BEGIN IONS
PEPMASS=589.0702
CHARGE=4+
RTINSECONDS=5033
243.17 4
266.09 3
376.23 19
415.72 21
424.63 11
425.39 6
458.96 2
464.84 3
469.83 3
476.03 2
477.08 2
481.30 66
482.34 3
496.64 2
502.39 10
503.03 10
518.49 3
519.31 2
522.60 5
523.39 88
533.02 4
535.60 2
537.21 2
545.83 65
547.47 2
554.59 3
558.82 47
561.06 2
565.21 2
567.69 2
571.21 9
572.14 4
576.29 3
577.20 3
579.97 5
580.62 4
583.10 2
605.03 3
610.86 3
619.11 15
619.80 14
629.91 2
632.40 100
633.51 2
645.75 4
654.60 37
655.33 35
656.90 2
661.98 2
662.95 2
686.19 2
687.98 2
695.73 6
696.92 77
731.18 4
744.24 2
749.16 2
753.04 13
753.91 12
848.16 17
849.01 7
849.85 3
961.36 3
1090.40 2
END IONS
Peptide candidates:
1. (tmt)-GEVFSVLEFAPSNHSFK(tmt), probability 99%
PTMs: a TMT 6/10/11-plex tag on the N-terminus and a TMT 6/10/11-plex tag on K17
Theoretical neutral mass: 2352.2520 Da
Precursor mass error: -0.1 ppm
Intensity explained: 70%
Bond coverage: 7 of 16
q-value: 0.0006
Protein match: (E3-independent) E2 ubiquitin-conjugating enzyme UBE2O (Ube2o, Q6ZPJ3)
Residues: 923-939
Observed mass: 2352.252 Da
Order taken from the database: G1-V6, P11-S15
Peak assignments: y1+ = 376.23, b6++ = 424.63, b7++ = 481.30, y11+++ = 503.03, y2+ = 523.39, b8++ = 545.83, y8++ = 558.82, b9++ = 619.11, y9++ = 632.40, b10++ = 654.60, y10++ = 696.92, b6+ = 848.16, b6+ iso1 = 849.01

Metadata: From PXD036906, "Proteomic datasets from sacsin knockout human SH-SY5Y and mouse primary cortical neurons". Origin (species): Mus musculus. Proteolysis was carried out with trypsin. The fragments were produced by CID. Fragments were measured at unit resolution, so match them within 0.5 m/z.